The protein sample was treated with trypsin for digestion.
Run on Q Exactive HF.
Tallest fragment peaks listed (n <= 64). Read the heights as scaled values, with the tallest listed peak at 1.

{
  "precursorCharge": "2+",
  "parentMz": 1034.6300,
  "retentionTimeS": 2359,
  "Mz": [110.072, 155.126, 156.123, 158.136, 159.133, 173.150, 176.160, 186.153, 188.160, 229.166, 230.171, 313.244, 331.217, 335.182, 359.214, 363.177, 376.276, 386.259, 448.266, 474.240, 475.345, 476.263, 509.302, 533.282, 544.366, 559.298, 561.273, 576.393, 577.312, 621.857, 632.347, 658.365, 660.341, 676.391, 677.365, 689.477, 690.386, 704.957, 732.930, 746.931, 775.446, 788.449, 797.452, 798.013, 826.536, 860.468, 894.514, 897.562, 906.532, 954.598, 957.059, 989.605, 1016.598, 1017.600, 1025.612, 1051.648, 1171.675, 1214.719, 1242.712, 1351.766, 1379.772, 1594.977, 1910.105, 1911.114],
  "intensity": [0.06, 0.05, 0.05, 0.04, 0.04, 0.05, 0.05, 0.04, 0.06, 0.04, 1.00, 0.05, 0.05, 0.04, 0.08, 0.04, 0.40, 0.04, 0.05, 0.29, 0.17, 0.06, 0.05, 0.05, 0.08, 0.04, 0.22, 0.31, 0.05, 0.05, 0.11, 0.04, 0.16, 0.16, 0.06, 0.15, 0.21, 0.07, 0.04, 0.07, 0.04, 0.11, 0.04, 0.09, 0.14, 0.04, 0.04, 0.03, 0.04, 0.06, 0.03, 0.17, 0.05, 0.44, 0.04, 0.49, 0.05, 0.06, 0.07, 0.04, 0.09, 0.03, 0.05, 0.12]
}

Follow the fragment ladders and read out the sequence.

A neutral mass of 2067.245 Da follows from the precursor at m/z 1034.6300 with charge 2+.

Reading from the C-terminal end, the y series starts at water plus a proton (19.018):
y1 376.276: +357.258 = K(+229.16)
y2 475.345: +99.069 = V
y3 576.393: +101.048 = T
y4 689.477: +113.084 = L/I
y5 826.536: +137.059 = H
y? 954.598: +128.062 = a gap that fits Q, or A + G (order open)
y? 1051.648: +97.050 = P
MH+ minus the last y ion: 1016.60 = unidentified residues

Here is the b series, read from the N-terminus and starting from a proton (1.007):
b1 359.214: +358.207 = E with the terminal +229.16
b2 474.240: +115.026 = D
b3 561.273: +87.033 = S
b4 660.341: +99.068 = V
b5 1017.600: +357.259 = K(+229.16)
b7 1171.675: +154.075 = a gap that fits G + P (order open)
b8 1242.712: +71.037 = A
b9 1379.772: +137.060 = H

The complement of y 954.598 lies 57.01 from b 1171.675: G

The peptide comes out as (+229.16)-EDSVK(+229.16)PGAHLTVK(+229.16), calculated mass 2067.230 Da. Telling L from I takes more than these masses.

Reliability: 99%
Peak labels: 376.276 -> y1 | 475.345 -> y2 | 576.393 -> y3 | 689.477 -> y4 | 826.536 -> y5 | 954.598 -> y7 | 1051.648 -> y8 | 704.957 -> y9++ | 798.013 -> y11++ | 359.214 -> b1 | 474.240 -> b2 | 561.273 -> b3 | 660.341 -> b4 | 1017.600 -> b5 | 1171.675 -> b7 | 1242.712 -> b8 | 621.857 -> b8++ | 1379.772 -> b9 | 690.386 -> b9++ | 746.931 -> b10++ | 797.452 -> b11++ | 788.449 -> b11-H2O++ | 331.217 -> a1 | 533.282 -> a3 | 632.347 -> a4 | 989.605 -> a5 | 1214.719 -> a8 | 1025.612 -> precursor-H2O++ | 363.177 -> internal PGAH | 476.263 -> internal PGAHL | 544.366 -> internal SVK(+229.16) | 577.312 -> internal PGAHLT | 110.072 -> immonium H | 230.171 -> intact tag